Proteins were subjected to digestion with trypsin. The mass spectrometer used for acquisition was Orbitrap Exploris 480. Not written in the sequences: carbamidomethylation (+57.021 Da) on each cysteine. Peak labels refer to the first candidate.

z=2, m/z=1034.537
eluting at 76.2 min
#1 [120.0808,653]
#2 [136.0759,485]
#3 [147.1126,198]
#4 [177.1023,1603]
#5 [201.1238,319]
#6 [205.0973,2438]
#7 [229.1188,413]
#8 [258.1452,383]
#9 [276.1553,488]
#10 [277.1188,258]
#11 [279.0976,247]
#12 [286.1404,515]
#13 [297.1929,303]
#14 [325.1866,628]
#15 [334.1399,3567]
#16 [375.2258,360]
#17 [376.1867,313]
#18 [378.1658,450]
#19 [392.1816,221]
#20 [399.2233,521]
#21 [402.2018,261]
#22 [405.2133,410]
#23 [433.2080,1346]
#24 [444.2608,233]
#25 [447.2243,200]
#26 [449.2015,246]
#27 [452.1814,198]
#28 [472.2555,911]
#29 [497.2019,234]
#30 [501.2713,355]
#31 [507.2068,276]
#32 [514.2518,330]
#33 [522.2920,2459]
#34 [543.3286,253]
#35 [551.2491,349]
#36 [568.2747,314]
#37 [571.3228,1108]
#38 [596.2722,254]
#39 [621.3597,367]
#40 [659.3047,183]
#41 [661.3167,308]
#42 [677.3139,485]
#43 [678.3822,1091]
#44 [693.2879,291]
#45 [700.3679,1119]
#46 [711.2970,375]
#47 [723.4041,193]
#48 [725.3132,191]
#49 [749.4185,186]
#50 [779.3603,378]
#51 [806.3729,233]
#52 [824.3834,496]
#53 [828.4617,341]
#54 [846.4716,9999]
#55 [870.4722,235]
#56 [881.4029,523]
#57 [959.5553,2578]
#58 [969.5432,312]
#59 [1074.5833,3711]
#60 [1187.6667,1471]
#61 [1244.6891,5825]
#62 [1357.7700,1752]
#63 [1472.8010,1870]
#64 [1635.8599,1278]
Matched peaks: 147.1126 = y1 | 276.1553 = y2 | 375.2258 = y3 | 522.2920 = y4 | 621.3597 = y5 | 678.3822 = y6 | 749.4185 = y7 | 846.4716 = y8 | 959.5553 = y9 | 1074.5833 = y10 | 1187.6667 = y11 | 1244.6891 = y12 | 1357.7700 = y13 | 1472.8010 = y14 | 1635.8599 = y15 | 205.0973 = b2 | 334.1399 = b3 | 433.2080 = b4 | 596.2722 = b5 | 711.2970 = b6 | 824.3834 = b7 | 881.4029 = b8 | 258.1452 = y2-H2O | 828.4617 = y8-H2O | 693.2879 = b6-H2O | 806.3729 = b7-H2O | 177.1023 = a2 | 405.2133 = a4 | 568.2747 = a5 | 201.1238 = internal-EV-CO | 229.1188 = internal-EV | 277.1188 = internal-FE | 279.0976 = internal-YD | 286.1404 = internal-DLG | 325.1866 = internal-PAGV | 376.1867 = internal-FEV | 378.1658 = internal-VYD | 392.1816 = internal-EVY | 399.2233 = internal-DLGI | 449.2015 = internal-YDLG | 472.2555 = internal-PAGVF | 507.2068 = internal-EVYD | 571.3228 = internal-PAGVFV | 120.0808 = imm. F | 136.0759 = imm. Y
Hits:
1. GFEVYDLGIDIPAGVFVEK, probability 99%
Modifications: none
Backbone bonds with an ion: 17 of 18
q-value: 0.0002
Observed mass: 2067.059 Da